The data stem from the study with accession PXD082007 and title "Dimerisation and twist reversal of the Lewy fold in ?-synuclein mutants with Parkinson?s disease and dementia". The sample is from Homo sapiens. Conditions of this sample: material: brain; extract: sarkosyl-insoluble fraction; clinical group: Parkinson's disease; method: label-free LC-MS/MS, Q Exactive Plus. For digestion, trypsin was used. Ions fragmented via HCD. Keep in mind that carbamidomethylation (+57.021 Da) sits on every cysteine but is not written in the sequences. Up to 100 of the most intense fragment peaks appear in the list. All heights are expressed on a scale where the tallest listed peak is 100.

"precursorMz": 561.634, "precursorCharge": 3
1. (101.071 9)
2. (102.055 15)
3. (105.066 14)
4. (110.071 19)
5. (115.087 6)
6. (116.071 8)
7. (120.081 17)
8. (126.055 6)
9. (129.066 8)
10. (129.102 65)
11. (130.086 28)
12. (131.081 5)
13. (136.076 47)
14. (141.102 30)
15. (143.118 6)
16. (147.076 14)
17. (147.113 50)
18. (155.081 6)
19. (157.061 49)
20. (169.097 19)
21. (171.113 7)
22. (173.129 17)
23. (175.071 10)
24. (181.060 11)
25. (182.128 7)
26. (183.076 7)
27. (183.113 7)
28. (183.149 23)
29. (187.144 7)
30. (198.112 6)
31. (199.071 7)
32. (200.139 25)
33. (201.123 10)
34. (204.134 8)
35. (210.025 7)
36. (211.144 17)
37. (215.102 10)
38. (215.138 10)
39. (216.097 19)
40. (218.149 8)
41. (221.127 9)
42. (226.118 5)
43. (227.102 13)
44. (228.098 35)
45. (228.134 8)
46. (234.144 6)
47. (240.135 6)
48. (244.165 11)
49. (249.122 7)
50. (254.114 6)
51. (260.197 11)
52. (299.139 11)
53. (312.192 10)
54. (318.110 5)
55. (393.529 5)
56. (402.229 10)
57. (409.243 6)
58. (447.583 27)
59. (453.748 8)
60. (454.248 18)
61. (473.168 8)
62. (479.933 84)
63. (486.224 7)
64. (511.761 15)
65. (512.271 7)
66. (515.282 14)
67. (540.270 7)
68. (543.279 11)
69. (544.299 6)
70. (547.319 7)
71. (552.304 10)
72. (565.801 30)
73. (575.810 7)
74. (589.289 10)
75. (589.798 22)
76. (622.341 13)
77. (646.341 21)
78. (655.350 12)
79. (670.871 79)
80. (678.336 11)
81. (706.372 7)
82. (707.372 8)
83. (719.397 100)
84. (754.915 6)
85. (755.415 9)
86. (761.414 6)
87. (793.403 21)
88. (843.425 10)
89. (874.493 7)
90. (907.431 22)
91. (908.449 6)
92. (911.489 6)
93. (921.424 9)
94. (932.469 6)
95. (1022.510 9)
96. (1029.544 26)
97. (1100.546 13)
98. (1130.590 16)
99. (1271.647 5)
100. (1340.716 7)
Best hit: SSAPPITPECRQVLK, very strong, 99%
PTMs: only the fixed ones | Molecular formula: C72H123N21O23S | Calculated monoisotopic mass: 1681.8821 Da | Cleavages seen: 10 of 14 | Organism: Homo sapiens | Order taken from the database: P8-E9, C10-R11, Q12-V13
Assignments: 101.07 = imm(Q), 102.06 = imm(E), 129.10 = y1-H2O+, 130.09 = y1-NH3+, 147.08 = a2+, 147.11 = y1+, 157.06 = b2-H2O+, 175.07 = b2+, 228.10 = b3-H2O+, 244.17 = y4++, 260.20 = y2+, 312.19 = internal PIT, 402.23 = y6++, 409.24 = internal PPIT, 479.93 = y12+++, 515.28 = y8++, 565.80 = y9++, 622.34 = y10++, 670.87 = y11++, 719.40 = y12++, 754.92 = y13++, 755.42 = y13++ isotope, 1029.54 = y8+, 1130.59 = y9+, 1340.72 = y11+